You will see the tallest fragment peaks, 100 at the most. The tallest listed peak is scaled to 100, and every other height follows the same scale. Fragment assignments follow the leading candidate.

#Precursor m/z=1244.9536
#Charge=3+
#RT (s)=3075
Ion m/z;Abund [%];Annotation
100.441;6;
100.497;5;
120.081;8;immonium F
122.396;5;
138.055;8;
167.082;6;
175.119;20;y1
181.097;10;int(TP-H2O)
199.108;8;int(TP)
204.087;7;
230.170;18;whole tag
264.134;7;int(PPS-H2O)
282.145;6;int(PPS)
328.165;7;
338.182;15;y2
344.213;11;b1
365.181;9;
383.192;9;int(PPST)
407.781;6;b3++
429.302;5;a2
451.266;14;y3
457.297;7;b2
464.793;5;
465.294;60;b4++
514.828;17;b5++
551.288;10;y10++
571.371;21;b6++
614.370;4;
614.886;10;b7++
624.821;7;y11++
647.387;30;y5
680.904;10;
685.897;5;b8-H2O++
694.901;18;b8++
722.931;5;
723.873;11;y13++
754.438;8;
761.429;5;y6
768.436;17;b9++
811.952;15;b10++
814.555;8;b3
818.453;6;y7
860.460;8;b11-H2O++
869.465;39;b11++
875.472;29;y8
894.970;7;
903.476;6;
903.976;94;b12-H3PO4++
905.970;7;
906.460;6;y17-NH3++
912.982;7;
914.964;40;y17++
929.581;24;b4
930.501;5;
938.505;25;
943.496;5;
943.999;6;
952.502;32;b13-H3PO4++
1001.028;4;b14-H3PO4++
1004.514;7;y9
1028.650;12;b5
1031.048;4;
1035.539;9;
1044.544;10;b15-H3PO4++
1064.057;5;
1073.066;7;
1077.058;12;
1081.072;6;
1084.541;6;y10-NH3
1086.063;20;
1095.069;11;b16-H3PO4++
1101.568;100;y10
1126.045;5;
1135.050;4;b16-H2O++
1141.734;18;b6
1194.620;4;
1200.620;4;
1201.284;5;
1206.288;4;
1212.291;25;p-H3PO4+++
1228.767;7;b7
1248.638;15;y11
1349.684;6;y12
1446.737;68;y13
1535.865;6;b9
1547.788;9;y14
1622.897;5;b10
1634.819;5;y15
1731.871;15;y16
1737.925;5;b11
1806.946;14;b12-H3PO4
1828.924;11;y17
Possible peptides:
1) [+229.1629]-NIK[+229.1629]DVLSC[+57.0215]FSDS[+79.9663]PPSTPTFPEGGNPVLYR | 99%
Error: +2.1 ppm
Intensity explained: 81%
Backbone bonds with an ion: 27 of 28
Observed mass: 3731.839 Da

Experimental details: Sampled organism(s): Danio rerio. Experimental condition: material: liver; extract: IMAC phosphopeptide enrichment; tmt mix: wild type and elovl6 knockout livers. enzyme=trypsin. MS2 spectra: HCD, acquired on Q Exactive Plus.